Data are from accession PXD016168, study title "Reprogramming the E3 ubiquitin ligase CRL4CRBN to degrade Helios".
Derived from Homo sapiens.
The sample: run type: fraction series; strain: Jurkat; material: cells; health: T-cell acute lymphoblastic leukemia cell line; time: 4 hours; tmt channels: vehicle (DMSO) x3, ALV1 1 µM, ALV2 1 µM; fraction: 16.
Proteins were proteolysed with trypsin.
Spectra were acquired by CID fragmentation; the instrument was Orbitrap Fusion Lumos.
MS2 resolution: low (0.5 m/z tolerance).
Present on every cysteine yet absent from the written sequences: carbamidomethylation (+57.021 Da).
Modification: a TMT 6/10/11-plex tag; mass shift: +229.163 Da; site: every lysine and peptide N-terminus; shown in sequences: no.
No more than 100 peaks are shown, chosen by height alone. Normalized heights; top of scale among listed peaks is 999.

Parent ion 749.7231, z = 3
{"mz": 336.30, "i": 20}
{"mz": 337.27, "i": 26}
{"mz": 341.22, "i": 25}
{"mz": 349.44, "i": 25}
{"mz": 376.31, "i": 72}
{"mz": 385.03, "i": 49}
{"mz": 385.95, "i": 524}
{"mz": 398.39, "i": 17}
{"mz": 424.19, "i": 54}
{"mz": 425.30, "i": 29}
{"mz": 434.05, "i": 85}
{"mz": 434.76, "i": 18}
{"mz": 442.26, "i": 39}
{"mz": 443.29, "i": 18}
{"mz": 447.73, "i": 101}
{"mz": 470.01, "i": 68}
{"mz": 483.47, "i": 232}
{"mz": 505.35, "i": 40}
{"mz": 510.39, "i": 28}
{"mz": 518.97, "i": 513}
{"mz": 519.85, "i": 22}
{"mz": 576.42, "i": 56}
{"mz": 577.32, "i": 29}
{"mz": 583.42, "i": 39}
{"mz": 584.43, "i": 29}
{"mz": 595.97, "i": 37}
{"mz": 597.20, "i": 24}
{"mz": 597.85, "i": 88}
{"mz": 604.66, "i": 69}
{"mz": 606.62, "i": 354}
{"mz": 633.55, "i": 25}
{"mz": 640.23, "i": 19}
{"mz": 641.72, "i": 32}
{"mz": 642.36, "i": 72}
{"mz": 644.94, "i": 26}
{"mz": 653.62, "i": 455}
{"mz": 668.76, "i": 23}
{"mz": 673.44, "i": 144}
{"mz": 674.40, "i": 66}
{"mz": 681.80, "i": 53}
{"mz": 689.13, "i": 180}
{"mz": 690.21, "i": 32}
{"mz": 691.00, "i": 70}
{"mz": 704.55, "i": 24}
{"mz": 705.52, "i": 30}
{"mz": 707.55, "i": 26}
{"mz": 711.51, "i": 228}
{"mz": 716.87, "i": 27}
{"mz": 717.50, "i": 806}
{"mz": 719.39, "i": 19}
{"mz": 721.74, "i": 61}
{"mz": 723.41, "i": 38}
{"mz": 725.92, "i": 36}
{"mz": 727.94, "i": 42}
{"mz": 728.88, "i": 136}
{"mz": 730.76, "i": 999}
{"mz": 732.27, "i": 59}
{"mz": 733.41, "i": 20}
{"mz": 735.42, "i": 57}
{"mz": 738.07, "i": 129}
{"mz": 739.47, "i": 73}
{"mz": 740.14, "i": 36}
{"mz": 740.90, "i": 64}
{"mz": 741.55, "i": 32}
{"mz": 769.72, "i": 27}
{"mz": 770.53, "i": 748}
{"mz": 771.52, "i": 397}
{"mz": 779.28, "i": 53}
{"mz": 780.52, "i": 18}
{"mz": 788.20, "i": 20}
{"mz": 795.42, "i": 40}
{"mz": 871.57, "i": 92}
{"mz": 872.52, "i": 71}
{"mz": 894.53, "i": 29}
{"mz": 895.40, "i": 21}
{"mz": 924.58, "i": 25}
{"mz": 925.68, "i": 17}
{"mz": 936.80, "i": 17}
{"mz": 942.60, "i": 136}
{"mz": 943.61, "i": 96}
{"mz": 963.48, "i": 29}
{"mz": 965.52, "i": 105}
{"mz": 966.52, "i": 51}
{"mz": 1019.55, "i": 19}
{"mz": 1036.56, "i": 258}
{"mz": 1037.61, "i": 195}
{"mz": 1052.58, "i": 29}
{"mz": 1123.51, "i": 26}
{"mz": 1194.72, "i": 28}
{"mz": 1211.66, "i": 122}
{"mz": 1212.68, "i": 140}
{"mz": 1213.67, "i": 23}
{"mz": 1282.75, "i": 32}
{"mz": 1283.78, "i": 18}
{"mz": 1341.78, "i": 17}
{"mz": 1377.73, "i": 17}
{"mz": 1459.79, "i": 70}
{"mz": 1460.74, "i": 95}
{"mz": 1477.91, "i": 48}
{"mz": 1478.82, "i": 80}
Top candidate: RQS(ph)NVAAPGDATPPAEK (80%)
Measured neutral mass: 2246.147 Da
Peak labels:
mz,ion
376.31,y1 +K
505.35,y2 +E
576.42,y3 +A
673.44,y4 +P
337.27,y4^2+
770.53,y5 +P
385.95,y5^2+
871.57,y6 +T
942.60,y7 +A
1211.66,y10 +PGD
606.62,y10^2+
1282.75,y11 +A
341.22,b3^2+ +RQS(ph)
795.42,b4 +N
894.53,b5 +V
447.73,b5^2+
965.52,b6 +A
483.47,b6^2+
1036.56,b7 +A
518.97,b7^2+
595.97,b9^2+ +PG
653.62,b10^2+ +D
689.13,b11^2+ +A
924.58,y7-H2O
583.42,b3-H3PO4
349.44,b4-H3PO4^2+
470.01,b7-H3PO4^2+
1460.74,b12-NH3
717.50,precursor-H3PO4^3+
674.40,y4 isotope
771.52,y5 isotope
925.68,y7-H2O isotope
943.61,y7 isotope
966.52,b6 isotope
1037.61,b7 isotope
1283.78,y11 isotope